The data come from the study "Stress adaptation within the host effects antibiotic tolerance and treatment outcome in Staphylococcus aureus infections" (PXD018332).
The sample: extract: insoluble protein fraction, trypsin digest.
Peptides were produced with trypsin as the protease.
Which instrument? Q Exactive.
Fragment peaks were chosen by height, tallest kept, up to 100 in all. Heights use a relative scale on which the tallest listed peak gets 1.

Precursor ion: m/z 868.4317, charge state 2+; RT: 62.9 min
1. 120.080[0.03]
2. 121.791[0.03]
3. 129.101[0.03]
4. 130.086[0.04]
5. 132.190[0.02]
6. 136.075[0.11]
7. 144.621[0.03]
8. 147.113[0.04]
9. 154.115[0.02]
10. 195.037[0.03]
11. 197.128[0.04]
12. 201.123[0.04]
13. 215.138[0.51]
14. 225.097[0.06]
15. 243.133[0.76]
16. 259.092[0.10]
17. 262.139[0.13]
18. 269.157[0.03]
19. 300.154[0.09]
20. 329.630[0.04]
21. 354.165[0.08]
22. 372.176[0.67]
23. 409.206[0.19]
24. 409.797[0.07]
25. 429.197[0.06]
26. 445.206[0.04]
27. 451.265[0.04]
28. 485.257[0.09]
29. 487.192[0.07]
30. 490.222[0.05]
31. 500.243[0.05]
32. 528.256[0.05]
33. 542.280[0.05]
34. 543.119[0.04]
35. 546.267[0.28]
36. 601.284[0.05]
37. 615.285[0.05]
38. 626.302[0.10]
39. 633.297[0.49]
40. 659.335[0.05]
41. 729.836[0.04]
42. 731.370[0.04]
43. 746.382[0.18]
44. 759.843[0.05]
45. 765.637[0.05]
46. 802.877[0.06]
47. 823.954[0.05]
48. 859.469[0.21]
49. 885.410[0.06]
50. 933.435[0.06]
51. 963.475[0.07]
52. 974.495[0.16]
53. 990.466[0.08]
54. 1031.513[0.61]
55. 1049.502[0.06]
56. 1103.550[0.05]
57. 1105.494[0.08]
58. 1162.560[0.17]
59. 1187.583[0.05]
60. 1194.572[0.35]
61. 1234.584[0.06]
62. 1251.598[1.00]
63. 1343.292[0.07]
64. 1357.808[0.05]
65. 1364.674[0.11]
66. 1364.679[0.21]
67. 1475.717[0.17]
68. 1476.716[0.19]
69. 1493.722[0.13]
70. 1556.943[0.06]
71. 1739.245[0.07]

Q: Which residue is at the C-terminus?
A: Lysine, i.e. K.

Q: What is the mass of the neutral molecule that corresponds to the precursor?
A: The value is 1734.849 Da, the product of (m/z − 1.00728) and 2.

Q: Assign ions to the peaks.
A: 120.08 immonium F | 129.10 y(1)-H2O | 130.09 y(1)-NH3 | 136.08 immonium Y | 147.11 y(1) | 201.12 internal IS | 215.14 a(2) | 225.10 internal SH | 243.13 b(2) | 259.09 internal EE | 262.14 y(2) | 300.15 internal ELG | 354.17 b(3)-H2O | 372.18 b(3) | 409.21 y(3) | 429.20 internal EELG | 451.27 internal LISH | 485.26 b(4) | 487.19 internal SHFD | 528.26 y(4)-H2O | 542.28 b(5) | 546.27 y(4) | 615.29 y(5)-H2O | 626.30 y(11)^2+ | 633.30 y(5) | 746.38 y(6) | 802.88 y(14)-H2O^2+ | 859.47 y(7) | 974.50 y(8) | 990.47 b(9) | 1031.51 y(9) | 1103.55 b(10) | 1194.57 y(10) | 1251.60 y(11) | 1364.68 y(12) | 1475.72 y(13)-H2O | 1476.72 y(13)-H2O iso1 | 1493.72 y(13)

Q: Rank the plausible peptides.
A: LEELGYGDLISHFDK
Probability correct: 99%

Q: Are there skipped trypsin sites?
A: No, none.